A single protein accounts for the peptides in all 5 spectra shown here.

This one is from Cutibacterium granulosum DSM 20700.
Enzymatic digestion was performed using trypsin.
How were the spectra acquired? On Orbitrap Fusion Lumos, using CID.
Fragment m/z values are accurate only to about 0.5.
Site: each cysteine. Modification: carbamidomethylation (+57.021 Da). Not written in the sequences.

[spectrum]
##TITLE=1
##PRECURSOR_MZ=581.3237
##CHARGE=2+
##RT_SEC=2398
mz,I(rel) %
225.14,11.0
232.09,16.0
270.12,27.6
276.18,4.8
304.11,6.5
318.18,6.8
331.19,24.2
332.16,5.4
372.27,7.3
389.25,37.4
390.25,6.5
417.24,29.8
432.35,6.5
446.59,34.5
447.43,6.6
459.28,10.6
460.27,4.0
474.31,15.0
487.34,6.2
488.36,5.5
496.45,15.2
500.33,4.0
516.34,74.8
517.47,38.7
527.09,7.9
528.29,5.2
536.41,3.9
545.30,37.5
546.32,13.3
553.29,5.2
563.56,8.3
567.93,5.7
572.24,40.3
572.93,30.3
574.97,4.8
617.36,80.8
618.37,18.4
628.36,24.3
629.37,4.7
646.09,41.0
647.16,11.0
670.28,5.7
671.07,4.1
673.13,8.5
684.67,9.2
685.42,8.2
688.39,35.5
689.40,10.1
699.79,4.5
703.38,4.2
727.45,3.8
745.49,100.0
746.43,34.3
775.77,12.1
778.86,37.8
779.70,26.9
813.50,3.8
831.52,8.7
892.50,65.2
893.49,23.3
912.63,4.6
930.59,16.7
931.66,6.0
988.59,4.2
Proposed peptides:
- LGVFGATGQVGR - almost certain, 99%
Peak annotations: y2 = 232.09, b3 = 270.12, y3 = 331.19, a4 = 389.25, b4 = 417.24, y4 = 459.28, y4 13C = 460.27, b5 = 474.31, y10++ = 496.45, y5 = 516.34, b6 = 545.30, b6 13C = 546.32, parent-H2O++ = 572.24, y6 = 617.36, y6 13C = 618.37, b7-H2O = 628.36, b8-H2O = 685.42, y7 = 688.39, y7 13C = 689.40, b8 = 703.38, y8-H2O = 727.45, y8 = 745.49, y8 13C = 746.43, b9-H2O = 813.50, b9 = 831.52, y9 = 892.50, y9 13C = 893.49, b10-H2O = 912.63, b10 = 930.59, b10 13C = 931.66

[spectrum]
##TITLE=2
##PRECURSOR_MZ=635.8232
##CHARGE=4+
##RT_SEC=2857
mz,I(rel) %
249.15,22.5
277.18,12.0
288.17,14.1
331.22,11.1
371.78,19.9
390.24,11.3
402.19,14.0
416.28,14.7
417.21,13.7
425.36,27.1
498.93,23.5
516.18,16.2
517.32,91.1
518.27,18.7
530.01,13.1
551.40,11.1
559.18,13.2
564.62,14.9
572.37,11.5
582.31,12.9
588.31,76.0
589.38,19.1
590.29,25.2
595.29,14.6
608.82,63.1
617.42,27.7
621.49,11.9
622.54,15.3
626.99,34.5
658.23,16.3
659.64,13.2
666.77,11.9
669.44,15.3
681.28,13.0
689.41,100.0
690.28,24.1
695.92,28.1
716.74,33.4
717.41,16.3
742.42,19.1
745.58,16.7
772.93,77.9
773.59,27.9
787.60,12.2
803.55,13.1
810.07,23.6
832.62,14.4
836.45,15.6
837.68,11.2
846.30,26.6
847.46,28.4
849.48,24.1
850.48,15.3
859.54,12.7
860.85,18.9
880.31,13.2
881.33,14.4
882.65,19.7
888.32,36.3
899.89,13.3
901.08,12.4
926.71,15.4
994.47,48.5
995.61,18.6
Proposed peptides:
- IRADQSAPEGHGLVLFCTADNLR - almost certain, 99%
Peak annotations: y2 = 288.17, b7++ = 371.78, y3 = 402.19, y7++ = 425.36, y8++ = 498.93, y4 = 517.32, y4 13C = 518.27, y5 = 588.31, y5 13C = 589.38, y6 = 689.41, y6 13C = 690.28, b14++ = 716.74, b7 = 742.42, b15++ = 772.93, y7 = 849.48, y7 13C = 850.48, y16++ = 899.89, b17++ or y17-H2O++ = 926.71

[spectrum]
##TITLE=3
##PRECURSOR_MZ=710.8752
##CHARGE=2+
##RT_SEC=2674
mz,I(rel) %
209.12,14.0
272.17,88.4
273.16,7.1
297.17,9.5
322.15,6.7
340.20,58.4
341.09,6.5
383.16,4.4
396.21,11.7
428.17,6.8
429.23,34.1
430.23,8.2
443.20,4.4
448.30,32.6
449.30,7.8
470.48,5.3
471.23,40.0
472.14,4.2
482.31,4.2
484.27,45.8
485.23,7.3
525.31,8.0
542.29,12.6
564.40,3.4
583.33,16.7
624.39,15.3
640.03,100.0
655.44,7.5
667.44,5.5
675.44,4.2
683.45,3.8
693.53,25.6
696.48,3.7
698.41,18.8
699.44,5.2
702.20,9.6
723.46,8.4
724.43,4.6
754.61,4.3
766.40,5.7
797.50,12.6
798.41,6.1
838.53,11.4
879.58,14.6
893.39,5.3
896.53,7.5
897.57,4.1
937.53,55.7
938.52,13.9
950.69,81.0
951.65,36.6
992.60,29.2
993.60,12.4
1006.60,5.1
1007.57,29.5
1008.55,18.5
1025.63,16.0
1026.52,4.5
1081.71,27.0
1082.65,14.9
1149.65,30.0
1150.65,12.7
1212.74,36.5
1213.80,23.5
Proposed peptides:
- AAPGVEVVDVPDPR - almost certain, 99%
Peak annotations: y2 = 272.17, b4 = 297.17, b5 = 396.21, y4 = 484.27, y4 13C = 485.23, b6 = 525.31, y5 = 583.33, b7 = 624.39, y12++ = 640.03, y13++ = 675.44, y6 = 698.41, y6 13C = 699.44, parent-H2O++ = 702.20, b8 = 723.46, b8 13C = 724.43, y7 = 797.50, y7 13C = 798.41, b9 = 838.53, y8-NH3 = 879.58, y8 = 896.53, y8 13C = 897.57, b10 = 937.53, b10 13C = 938.52, a11 = 1006.60, y9-H2O = 1007.57, y9 = 1025.63, y9 13C = 1026.52, b12 = 1149.65, b12 13C = 1150.65

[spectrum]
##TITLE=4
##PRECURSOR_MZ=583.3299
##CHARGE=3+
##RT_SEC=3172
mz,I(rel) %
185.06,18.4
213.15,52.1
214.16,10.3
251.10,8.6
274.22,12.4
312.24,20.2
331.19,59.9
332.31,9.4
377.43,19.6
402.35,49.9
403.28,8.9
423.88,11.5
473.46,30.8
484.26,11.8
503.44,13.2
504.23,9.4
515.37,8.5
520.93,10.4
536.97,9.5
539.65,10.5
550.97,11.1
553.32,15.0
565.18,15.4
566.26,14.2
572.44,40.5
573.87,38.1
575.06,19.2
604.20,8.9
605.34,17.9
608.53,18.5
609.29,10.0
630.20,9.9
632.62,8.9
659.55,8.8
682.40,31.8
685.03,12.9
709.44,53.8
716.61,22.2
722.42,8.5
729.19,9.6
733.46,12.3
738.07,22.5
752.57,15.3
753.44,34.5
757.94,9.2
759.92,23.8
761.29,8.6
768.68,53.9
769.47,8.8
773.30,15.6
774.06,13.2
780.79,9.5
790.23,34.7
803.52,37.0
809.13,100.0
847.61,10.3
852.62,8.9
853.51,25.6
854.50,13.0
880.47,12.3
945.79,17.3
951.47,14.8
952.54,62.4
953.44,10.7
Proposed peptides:
- LVVATYQAVSGSGLAGVR - almost certain, 99%
Peak annotations: b2 = 213.15, y2 = 274.22, b3 = 312.24, y3 = 331.19, y4 = 402.35, y4 13C = 403.28, b9++ = 473.46, b5 = 484.26, y5 = 515.37, y6 = 572.44, y7 = 659.55, b15++ = 709.44, y8 = 716.61, b16++ = 738.07, y16++ = 768.68, y9 = 803.52, b9 = 945.79

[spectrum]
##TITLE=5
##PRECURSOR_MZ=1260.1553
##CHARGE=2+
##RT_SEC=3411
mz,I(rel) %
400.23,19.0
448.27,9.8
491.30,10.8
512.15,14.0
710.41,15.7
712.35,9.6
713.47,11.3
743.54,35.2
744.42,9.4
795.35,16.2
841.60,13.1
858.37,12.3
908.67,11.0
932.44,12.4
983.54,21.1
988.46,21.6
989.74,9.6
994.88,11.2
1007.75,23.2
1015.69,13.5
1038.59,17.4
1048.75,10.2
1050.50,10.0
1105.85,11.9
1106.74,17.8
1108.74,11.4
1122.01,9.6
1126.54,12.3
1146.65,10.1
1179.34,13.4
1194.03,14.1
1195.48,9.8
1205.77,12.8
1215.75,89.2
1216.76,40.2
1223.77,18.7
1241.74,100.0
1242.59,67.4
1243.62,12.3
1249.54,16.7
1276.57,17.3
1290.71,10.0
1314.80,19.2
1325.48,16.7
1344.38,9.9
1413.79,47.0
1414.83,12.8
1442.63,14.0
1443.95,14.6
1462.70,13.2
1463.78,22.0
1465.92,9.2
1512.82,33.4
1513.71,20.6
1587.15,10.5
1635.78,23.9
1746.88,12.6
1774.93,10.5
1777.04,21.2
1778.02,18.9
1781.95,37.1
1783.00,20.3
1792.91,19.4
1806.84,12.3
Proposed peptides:
- IPVFSGHGLVVHAEFADEITPQR - almost certain, 99%
Peak annotations: y3 = 400.23, a7 = 710.41, y6 = 743.54, y6 13C = 744.42, b9 = 908.67, b10 = 1007.75, y20++ = 1105.85, b11 = 1106.74, y10 = 1205.77, a12 = 1215.75, y11 = 1276.57, b13 = 1314.80, y12 = 1413.79, y12 13C = 1414.83, b14 = 1443.95, y13 = 1512.82, y13 13C = 1513.71, b17 = 1777.04, b17 13C = 1778.02, y16 = 1781.95, y16 13C = 1783.00

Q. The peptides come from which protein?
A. Aspartate-semialdehyde dehydrogenase (asd, U1EYL2).

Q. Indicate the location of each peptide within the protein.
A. LGVFGATGQVGR (3-14), LVVATYQAVSGSGLAGVR (148-165), IPVFSGHGLVVHAEFADEITPQR (246-268), AAPGVEVVDVPDPR (275-288), IRADQSAPEGHGLVLFCTADNLR (301-323).

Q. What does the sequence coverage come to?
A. 26% (90 of 340 residues).